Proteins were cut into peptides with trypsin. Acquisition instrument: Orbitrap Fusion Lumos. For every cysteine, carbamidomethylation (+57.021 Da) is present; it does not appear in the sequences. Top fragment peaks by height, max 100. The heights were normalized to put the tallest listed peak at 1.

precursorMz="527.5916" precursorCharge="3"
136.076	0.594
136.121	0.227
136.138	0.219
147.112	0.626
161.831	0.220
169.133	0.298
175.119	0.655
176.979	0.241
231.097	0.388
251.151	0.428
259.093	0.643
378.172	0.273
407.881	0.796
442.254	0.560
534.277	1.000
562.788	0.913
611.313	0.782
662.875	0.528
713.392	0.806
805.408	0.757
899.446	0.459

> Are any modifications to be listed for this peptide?
Nope.

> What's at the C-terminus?
That is arginine (R).

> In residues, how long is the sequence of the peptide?
Number of residues: 15.

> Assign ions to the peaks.
175.119 is y1 +R; 713.392 is y6; 534.277 is y10++; 562.788 is y11++ +G; 611.313 is y12++ +P; 407.881 is y12+++; 259.093 is b2 +EE; 231.097 is a2

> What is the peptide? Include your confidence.
EETPGPAGEPEKPSR
Est. probability: 99%